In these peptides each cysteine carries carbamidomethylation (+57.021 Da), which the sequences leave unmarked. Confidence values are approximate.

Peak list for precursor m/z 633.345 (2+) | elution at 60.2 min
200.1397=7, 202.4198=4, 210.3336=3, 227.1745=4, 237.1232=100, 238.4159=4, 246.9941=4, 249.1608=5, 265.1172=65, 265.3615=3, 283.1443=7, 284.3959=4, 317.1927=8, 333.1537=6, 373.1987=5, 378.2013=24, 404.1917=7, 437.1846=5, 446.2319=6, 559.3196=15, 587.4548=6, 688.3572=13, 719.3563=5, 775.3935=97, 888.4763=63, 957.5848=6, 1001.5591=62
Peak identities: a2+ = 237.12, y7+ = 775.39, b2+ = 265.12, y8+ = 888.48, y9+ = 1001.56, b3+ = 378.20, y5+ = 559.32, y6+ = 688.36, y3+ = 317.19, y4+ = 446.23, LI internal = 227.17
Suggested sequence: TYLISELEAAR (confident, 99%)
Monoisotopic mass: 1264.6663 Da | Bonds covered: 7 of 10 | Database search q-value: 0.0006 | Protein: Protein FAM98A (FAM98A, Q8NCA5) | Location: 113-123 | Protein's organism: Homo sapiens | Neutral mass: 1264.675 Da | Residues whose order the peaks leave open: T1-Y2, A9-R11

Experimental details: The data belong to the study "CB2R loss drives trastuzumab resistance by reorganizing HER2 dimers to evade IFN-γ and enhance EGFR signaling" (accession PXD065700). Sample species: Homo sapiens. Peptides were generated by digestion with trypsin. The instrument in this experiment was Q Exactive; ions were fragmented by HCD.